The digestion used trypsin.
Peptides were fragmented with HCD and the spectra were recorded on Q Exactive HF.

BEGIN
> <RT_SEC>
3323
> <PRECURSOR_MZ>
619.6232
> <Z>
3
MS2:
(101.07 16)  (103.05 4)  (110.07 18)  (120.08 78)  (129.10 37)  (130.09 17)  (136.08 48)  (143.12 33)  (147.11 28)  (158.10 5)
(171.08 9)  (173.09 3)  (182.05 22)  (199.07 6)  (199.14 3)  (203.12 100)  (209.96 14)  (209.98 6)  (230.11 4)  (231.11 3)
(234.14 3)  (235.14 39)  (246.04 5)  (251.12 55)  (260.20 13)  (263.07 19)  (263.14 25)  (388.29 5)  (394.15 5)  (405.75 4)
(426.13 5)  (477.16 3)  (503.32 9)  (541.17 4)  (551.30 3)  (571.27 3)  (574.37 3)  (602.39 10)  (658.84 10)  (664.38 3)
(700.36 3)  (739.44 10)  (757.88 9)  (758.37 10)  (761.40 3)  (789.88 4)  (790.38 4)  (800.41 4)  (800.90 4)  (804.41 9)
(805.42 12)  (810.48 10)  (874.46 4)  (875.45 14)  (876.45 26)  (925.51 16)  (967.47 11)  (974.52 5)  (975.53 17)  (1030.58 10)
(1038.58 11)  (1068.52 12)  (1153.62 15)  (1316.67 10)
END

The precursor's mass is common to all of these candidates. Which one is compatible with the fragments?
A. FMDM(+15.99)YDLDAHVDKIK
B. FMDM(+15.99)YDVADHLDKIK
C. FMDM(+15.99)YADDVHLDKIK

The answer is A. Tally of matched b and y ions: 15 for A, 10 for B and 9 for C.

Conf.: almost certain
Annotated peaks:
110.07 → immonium H
120.08 → immonium F
129.10 → y1-H2O
130.09 → y1-NH3
136.08 → immonium Y
147.11 → y1
251.12 → a2
260.20 → y2
263.07 → int(DM(+15.99))
388.29 → y3
394.15 → b3
405.75 → y7++
426.13 → int(DM(+15.99)Y)
503.32 → y4
602.39 → y5
658.84 → y11++
739.44 → y6
757.88 → y13-CH4SO++
758.37 → y13-CH4SO++ iso1
789.88 → y13++
790.38 → y13++ iso1
810.48 → y7
925.51 → y8
1038.58 → y9
1153.62 → y10
1316.67 → y11